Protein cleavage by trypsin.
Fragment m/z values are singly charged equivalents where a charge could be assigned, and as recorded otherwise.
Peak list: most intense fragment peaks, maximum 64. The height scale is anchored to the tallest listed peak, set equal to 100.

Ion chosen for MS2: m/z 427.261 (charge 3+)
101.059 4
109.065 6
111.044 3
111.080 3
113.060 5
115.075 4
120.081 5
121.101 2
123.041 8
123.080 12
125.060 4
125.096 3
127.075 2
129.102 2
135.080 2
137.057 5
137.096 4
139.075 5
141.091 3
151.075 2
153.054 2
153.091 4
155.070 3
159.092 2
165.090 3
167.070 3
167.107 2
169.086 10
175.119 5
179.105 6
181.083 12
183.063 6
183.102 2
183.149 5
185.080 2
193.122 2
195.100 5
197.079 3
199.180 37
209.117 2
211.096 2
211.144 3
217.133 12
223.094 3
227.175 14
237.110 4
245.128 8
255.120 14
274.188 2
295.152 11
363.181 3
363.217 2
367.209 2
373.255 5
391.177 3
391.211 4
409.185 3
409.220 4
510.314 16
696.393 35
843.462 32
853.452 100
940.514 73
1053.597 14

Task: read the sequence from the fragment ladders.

Precursor m/z 427.261, charge 3+, neutral mass 1278.761 Da.

y ions read from the C-terminal end; the starting point is water plus a proton (19.018):
y1 175.119: +156.101 = R
y2 274.188: +99.069 = V
y3 373.255: +99.067 = V
y4 510.314: +137.059 = H
y5 696.393: +186.079 = W
y6 843.462: +147.069 = F
y7 940.514: +97.052 = P
y8 1053.597: +113.083 = L/I
Gap between the last y ion and the whole peptide (MH+): 226.17 = a gap consistent with L/I + L/I

Reading, N- to C-terminus: [226.17]LPFWHVVR (unresolved stretches are given as masses). Each L may be isoleucine.

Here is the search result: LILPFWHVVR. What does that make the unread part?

The gap of 226.17 is LI, calculated 226.168.
Total: 1278.760 Da calculated, 1278.761 Da from the precursor.

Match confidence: confident, 99%
Interpreted peaks:
  120.081 F immonium
  159.092 W immonium
  175.119 y1
  183.149 internal-LP-CO
  199.180 a2
  211.144 internal-LP
  217.133 internal-PF-CO
  227.175 b2
  245.128 internal-PF
  274.188 y2
  373.255 y3
  510.314 y4
  696.393 y5
  843.462 y6
  940.514 y7
  1053.597 y8